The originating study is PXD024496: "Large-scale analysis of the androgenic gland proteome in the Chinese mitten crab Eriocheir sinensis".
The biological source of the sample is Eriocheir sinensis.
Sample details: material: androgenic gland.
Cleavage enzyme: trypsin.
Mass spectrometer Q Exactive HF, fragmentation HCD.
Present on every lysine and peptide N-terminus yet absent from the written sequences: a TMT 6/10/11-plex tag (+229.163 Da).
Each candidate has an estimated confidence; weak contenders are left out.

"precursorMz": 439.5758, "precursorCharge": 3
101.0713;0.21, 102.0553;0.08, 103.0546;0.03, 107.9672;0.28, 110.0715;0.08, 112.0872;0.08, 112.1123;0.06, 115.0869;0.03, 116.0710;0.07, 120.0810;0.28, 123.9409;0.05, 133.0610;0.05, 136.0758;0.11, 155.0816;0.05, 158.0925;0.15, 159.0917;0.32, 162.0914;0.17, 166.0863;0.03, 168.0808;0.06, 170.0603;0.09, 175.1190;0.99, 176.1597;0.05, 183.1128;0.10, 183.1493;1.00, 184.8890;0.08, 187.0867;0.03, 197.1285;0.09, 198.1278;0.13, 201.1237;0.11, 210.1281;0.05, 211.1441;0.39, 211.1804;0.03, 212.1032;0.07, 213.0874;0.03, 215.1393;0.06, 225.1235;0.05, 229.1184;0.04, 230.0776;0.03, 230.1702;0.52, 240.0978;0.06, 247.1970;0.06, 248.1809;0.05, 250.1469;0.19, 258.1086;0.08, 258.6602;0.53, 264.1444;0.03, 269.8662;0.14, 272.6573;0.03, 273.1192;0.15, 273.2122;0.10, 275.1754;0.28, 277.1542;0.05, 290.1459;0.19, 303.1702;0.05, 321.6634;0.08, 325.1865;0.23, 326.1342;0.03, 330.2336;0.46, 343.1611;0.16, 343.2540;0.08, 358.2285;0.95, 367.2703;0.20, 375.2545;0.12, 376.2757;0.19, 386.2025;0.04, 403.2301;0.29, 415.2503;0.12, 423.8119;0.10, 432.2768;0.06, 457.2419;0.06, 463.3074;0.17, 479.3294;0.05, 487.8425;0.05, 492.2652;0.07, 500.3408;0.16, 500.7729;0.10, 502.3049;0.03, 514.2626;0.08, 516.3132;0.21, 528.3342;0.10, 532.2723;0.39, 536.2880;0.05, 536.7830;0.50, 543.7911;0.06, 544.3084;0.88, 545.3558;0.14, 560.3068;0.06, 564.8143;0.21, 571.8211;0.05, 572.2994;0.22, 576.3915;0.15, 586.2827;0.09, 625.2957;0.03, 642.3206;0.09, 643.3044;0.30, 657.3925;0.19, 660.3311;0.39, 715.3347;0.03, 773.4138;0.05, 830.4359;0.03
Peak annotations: Imm-Q at 101.0713, Imm-E at 102.0553, Imm-R-17 at 112.0872, y1-17 at 158.0925, Imm-W at 159.0917, y1 at 175.1190, intact tag at 230.1702, y2-17 at 273.1192, y2 at 290.1459, y5-18^2+ at 321.6634, a1 at 330.2336, b1 at 358.2285, y3-17 at 386.2025, y3 at 403.2301, y4-18 at 514.2626, a2 at 516.3132, y4 at 532.2723, b2 at 544.3084, y5-18 at 642.3206, y5-17 at 643.3044, b3 at 657.3925, y5 at 660.3311, y6 at 773.4138
Call: QWLQEIDR
Estimated confidence: almost certain, 99%
Mods: only the fixed ones | Chemical formula: C56[13C]4H94N15[15N]O17 | Residues the ladder does not order: none